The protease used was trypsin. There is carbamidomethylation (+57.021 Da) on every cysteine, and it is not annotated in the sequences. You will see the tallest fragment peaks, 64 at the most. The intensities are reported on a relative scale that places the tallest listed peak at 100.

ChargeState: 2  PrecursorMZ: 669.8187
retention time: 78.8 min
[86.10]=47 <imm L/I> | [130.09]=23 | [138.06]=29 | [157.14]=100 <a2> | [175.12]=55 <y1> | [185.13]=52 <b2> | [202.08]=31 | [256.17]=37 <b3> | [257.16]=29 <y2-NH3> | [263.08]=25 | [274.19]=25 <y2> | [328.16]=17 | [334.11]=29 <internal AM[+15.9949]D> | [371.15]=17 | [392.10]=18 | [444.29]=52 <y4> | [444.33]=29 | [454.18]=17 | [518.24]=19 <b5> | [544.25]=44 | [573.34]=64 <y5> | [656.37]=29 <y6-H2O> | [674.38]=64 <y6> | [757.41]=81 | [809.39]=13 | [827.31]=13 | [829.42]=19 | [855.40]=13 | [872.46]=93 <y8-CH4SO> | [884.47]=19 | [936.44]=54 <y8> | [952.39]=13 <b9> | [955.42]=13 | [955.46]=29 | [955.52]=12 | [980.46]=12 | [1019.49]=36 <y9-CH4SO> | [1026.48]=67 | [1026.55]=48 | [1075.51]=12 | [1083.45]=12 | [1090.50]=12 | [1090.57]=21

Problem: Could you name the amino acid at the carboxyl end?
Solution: Arginine (R)

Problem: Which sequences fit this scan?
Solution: AIAM[+15.9949]DM[+15.9949]TEGLVR
Assignment confidence: confident, 99%

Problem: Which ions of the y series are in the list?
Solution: y1, y2, y4, y5, y6 and y8.